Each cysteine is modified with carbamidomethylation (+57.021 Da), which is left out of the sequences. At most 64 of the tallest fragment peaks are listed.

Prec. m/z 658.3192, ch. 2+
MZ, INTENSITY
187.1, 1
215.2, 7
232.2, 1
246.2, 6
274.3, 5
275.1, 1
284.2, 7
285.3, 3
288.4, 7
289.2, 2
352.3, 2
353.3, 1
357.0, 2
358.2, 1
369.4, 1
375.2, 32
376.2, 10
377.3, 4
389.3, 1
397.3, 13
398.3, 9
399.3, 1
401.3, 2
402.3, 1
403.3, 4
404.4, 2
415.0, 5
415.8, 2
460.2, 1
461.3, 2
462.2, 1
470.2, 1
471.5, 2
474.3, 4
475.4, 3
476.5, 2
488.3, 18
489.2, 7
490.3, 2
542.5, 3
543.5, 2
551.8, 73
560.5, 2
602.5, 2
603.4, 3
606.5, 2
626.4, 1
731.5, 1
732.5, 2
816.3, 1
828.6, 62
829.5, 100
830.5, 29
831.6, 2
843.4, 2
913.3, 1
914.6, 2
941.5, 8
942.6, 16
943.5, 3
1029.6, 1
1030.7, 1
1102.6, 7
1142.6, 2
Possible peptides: {"DVCLPEQADLR": 0.99}
Modifications: only the fixed ones | Calculated mass: 1314.6238 Da | Mass error: +0.0 ppm | Share of listed intensity explained: 33% | Bond coverage: 7 of 10 | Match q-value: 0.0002 | Order not fixed by the main ion series: D1-V2, P5-E6, L10-R11
What each peak is:
288.4  y2
403.3  y3
474.3  y4
602.5  y5
828.6  y7
415.0  y7++
941.5  y8
471.5  y8++
215.2  b2
375.2  b3
488.3  b4
376.2  b3 iso1
489.2  b4 iso1

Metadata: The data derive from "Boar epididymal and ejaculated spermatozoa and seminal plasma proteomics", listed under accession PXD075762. The biological material was derived from Sus scrofa domesticus. The sample: strain: Pietrain; material: ejaculated spermatozoa; health: mature fertile; fraction: gel band 3; extract: SDS extraction, SDS-PAGE in-gel tryptic digest. The peptides come from proteins digested with trypsin. Instrument and fragmentation method: LTQ Orbitrap Velos, CID. Fragments were measured at unit resolution, so match them within 0.5 m/z.